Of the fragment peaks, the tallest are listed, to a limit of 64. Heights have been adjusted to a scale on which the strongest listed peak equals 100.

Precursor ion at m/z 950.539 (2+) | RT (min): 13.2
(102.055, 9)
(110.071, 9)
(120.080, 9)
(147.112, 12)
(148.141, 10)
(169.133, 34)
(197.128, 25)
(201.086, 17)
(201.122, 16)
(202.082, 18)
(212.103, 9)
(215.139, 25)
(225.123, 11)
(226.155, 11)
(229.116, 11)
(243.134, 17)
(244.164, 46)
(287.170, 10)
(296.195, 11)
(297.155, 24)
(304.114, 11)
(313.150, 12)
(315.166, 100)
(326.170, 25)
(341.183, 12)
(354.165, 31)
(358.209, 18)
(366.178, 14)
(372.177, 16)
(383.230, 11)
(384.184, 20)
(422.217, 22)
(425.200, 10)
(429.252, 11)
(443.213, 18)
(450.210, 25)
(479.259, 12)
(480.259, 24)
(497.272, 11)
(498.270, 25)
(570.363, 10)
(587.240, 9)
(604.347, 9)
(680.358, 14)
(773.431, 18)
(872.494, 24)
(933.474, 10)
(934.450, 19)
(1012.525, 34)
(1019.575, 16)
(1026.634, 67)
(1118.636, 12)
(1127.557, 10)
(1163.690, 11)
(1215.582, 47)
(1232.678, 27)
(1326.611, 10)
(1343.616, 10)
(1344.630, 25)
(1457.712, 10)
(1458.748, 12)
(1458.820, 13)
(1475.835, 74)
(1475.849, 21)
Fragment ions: 147.112 [y_1 +K], 244.164 [y_2 +P], 358.209 [y_3 +N], 604.347 [y_5 +FV], 1026.634 [y_9], 1163.690 [y_10 +H], 1475.835 [y_13 +PNT], 229.116 [b_2 +ID], 326.170 [b_3 +P], 226.155 [y_2-H2O], 341.183 [y_3-NH3], 1458.820 [y_13-NH3], 201.122 [a_2], 313.150 [internal PNT], 450.210 [internal PNTH], 570.363 [internal PLLVF], 110.071 [immonium H], 120.080 [immonium F]
Leading candidate: IDPVPNTHPLLVFVNPK (prob. 99%)
Modified residues: none; Calculated monoisotopic mass: 1899.0618 Da; Cleavages seen: 9 of 16; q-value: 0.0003; Observed mass: 1899.063 Da; Order not shown by the fragments: I1-D2, P5-T7, P9-V12, F13-V14
Probable co-eluting peptide: EIEAIESDSFVQQTFR (2+, m/z 949.96): 243.134 [b_2], 372.177 [b_3], 443.213 [b_4], 1012.525 [y_8], 1343.616 [y_11]

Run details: Digestion of the proteins employed trypsin. These spectra were measured on Orbitrap Fusion Lumos.